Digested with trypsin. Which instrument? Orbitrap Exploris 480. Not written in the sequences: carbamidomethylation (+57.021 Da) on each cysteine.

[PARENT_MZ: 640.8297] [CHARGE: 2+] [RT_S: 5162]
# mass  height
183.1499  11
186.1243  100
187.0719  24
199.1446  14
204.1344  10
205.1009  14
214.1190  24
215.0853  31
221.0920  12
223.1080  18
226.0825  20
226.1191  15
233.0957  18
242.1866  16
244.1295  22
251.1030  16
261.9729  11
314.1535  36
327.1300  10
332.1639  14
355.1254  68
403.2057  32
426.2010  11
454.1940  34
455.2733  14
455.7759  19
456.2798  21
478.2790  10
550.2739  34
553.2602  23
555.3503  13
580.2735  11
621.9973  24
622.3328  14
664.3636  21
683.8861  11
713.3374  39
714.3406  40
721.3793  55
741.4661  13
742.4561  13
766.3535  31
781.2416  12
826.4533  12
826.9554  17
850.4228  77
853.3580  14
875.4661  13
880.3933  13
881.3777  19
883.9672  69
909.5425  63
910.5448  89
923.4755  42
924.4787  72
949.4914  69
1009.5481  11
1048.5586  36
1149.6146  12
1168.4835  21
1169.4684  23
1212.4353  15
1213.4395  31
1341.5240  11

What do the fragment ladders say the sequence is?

The neutral mass calculated from the precursor m/z 640.8297 and charge 2+ is 1279.645 Da.

Series: y; read from: C-terminus; start: water plus a proton (19.018):
y 478.2790: +459.2612 = a gap that this step does not resolve
y 664.3636: +186.0846 = W
y 721.3793: +57.0157 = G
y 850.4228: +129.0435 = E
y 949.4914: +99.0686 = V
y 1048.5586: +99.0672 = V
y 1149.6146: +101.0560 = T
Subtract the last y ion from the whole peptide (MH+): 131.04 = M

In the b series, reading runs from the N-terminus and begins at a proton (1.007):
b2 233.0957: +232.0884 = tentatively M + T, order unknown
b3 332.1639: +99.0682 = V

Combined: MTVVEGW<459.2612>. These steps give only the mass of each gap.

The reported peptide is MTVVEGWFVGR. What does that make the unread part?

FVGR accounts for the 459.2612 gap (calc. 459.259).
Peptide mass: 1279.638 Da (calculated).

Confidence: 99%
Peak assignments:
478.2790: y4
664.3636: y5
721.3793: y6
850.4228: y7
949.4914: y8
1048.5586: y9
1149.6146: y10
233.0957: b2
332.1639: b3
215.0853: b2-H2O
314.1535: b3-H2O
205.1009: a2